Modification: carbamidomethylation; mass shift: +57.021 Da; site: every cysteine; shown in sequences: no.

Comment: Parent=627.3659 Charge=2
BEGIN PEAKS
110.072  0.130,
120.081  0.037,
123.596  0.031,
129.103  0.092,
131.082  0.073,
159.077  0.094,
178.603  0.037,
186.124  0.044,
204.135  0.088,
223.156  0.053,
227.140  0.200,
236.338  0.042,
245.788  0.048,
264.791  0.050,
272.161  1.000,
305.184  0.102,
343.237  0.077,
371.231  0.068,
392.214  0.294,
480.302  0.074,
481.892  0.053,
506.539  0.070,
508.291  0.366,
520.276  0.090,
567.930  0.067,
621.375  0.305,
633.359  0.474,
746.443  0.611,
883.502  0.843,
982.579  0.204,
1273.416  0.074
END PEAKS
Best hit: SALVHILQSTGK - confident
Formula: C55H96N16O17; Theoretical neutral mass: 1252.7139 Da; Precursor mass error: +2.6 ppm; Share of listed intensity explained: 86%; Precursor neutral mass: 1252.717 Da; Residues the ladder does not order: S1-A2, G11-K12
Fragment annotation:
BEGIN PEAKS
110.072  0.130 = immonium H,
120.081  0.037 = ?,
123.596  0.031 = ?,
129.103  0.092 = y1-H2O,
131.082  0.073 = a2,
159.077  0.094 = b2,
178.603  0.037 = ?,
186.124  0.044 = y2-H2O,
204.135  0.088 = y2,
223.156  0.053 = ?,
227.140  0.200 = ?,
236.338  0.042 = ?,
245.788  0.048 = ?,
264.791  0.050 = ?,
272.161  1.000 = b3,
305.184  0.102 = y3,
343.237  0.077 = a4,
371.231  0.068 = b4,
392.214  0.294 = y4,
480.302  0.074 = ?,
481.892  0.053 = ?,
506.539  0.070 = ?,
508.291  0.366 = b5,
520.276  0.090 = y5,
567.930  0.067 = ?,
621.375  0.305 = b6,
633.359  0.474 = y6,
746.443  0.611 = y7,
883.502  0.843 = y8,
982.579  0.204 = y9,
1273.416  0.074 = ?
END PEAKS

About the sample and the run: Sample source (organism): Homo sapiens. Fragmented using HCD.